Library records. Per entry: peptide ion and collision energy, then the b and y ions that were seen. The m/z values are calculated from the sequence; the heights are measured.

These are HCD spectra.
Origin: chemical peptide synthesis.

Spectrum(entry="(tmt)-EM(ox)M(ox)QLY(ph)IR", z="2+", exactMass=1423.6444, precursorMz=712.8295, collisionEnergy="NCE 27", peak_list=[(175.119, 9999, "y1"), (288.203, 1300, "y2"), (359.213, 4299, "b1"), (506.248, 1600, "b2"), (531.233, 1800, "y3"), (644.317, 1600, "y4"), (653.284, 700, "b3"), (772.375, 700, "y5"), (781.342, 1000, "b4"), (894.426, 1400, "b5"), (919.411, 600, "y6"), (1066.446, 1200, "y7"), (1137.456, 1400, "b6"), (1250.540, 2400, "b7")])

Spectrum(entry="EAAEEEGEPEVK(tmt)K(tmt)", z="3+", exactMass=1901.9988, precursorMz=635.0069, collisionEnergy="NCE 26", peak_list=[(201.087, 1400, "b2"), (272.124, 500, "b3"), (367.270, 500, "y2^2"), (376.276, 400, "y1"), (401.167, 500, "b4"), (416.805, 600, "y3^2"), (529.852, 9999, "y5^2"), (530.209, 500, "b5"), (594.374, 800, "y6^2"), (622.884, 6601, "y7^2"), (687.406, 4199, "y8^2"), (751.927, 4499, "y9^2"), (816.448, 1700, "y10^2"), (845.316, 500, "b8"), (851.967, 1500, "y11^2")])

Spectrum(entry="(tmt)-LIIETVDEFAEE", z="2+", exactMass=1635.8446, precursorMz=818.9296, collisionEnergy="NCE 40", peak_list=[(148.060, 2300, "y1"), (277.103, 500, "y2"), (343.254, 6098, "b1"), (456.338, 8598, "b2"), (569.422, 7699, "b3"), (698.465, 9999, "b4"), (799.513, 7797, "b5"), (898.581, 1800, "b6"), (1013.608, 7099, "b7"), (1142.651, 3899, "b8")])